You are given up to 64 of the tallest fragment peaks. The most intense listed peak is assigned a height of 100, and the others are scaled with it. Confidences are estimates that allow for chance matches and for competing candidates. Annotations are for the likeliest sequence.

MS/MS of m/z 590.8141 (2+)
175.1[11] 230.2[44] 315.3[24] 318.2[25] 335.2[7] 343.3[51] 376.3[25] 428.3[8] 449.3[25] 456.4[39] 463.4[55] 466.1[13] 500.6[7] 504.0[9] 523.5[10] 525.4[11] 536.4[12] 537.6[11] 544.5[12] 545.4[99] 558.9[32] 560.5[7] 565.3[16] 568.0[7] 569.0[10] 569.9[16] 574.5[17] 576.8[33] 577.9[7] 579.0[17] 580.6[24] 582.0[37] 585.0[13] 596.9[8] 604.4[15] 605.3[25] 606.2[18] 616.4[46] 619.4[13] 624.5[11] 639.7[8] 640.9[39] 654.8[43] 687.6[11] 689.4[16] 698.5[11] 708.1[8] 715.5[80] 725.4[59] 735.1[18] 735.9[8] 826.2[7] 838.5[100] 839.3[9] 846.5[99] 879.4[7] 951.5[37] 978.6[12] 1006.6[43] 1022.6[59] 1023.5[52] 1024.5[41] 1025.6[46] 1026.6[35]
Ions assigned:
175.1  y1
335.2  y2
466.1  y3
565.3  y4
725.4  y5
838.5  y6
343.3  b1
456.4  b2
616.4  b3
715.5  b4
846.5  b5
1006.6  b6
318.2  y2-NH3
449.3  y3-NH3
315.3  a1
428.3  a2
978.6  a6
582.0  p-H2O^2
839.3  y6 M+1
ID: [TMT6plex]-LLC[Carbamidomethyl]VMC[Carbamidomethyl]R [firm, 99%]
PTMs: a TMT 6/10/11-plex tag on the N-terminus, carbamidomethylation on C3 and carbamidomethylation on C6
Calculated monoisotopic mass: 1179.6129 Da
Backbone bonds with an ion: 6 of 6
Protein match: Tripartite motif-containing protein 26 (TRIM26, Q12899)

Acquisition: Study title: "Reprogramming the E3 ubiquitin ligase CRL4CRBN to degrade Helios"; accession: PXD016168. organism=Homo sapiens. Sample conditions: run type: fraction series; strain: Jurkat; material: cells; health: T-cell acute lymphoblastic leukemia cell line; time: 4 hours; tmt channels: vehicle (DMSO) x3, ALV1 1 µM, ALV2 1 µM; fraction: 16. Enzyme used for proteolysis: trypsin. Fragmentation was carried out by CID, with Orbitrap Fusion Lumos as the instrument. MS2 resolution: low (0.5 m/z tolerance).